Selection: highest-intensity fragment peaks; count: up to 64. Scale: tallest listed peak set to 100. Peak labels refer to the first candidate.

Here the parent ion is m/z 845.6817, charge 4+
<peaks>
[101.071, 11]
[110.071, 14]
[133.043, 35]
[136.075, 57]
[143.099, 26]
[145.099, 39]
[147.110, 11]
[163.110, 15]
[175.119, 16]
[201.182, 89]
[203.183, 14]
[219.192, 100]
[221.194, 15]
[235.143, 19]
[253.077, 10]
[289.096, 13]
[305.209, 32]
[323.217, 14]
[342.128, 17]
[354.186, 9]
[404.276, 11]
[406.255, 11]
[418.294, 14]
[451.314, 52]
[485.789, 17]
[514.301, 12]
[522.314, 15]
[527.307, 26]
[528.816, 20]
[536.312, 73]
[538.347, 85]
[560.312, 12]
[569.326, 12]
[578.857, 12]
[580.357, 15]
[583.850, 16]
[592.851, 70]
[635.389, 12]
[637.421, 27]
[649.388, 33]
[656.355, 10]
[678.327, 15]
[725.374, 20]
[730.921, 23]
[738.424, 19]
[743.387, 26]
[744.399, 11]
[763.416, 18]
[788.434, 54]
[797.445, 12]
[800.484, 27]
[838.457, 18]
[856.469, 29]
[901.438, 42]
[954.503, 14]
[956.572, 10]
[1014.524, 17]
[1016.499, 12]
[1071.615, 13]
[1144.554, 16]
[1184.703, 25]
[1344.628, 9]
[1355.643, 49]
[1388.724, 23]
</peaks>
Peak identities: y2+ at 538.347 | imm Y at 136.075 | y1+ at 451.314 | imm C(cam) at 133.043 | b5+ at 856.469 | y3+ at 637.421 | y4+ at 800.484 | b4+ at 743.387 | y7-NH3++ at 527.307 | b4-H2O+ at 725.374 | b5-H2O+ at 838.457 | b7+ at 1144.554 | b2+ at 569.326 | b6+ at 1016.499 | b1+ at 406.255 | imm Q at 101.071 | y6+ at 956.572 | b3+ at 656.355
Putative IDs:
1. (itraq8)-TYSSLC(cam)QLEDDK(itraq8)TC(cam)NGVYVSK(itraq8) (99%)
Modifications: an iTRAQ 8-plex tag on the N-terminus, carbamidomethylation on C6, an iTRAQ 8-plex tag on K12, carbamidomethylation on C14 and an iTRAQ 8-plex tag on K21
Formula: C124[13C]21H235N36[15N]3O48S2
Share of listed intensity explained: 30%
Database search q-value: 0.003
Precursor neutral mass: 3378.698 Da

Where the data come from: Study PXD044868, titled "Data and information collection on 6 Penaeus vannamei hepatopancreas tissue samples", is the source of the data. Sample source (organism): Penaeus vannamei. Enzymatic digestion was performed using trypsin. Note that the instrument was Q Exactive HF.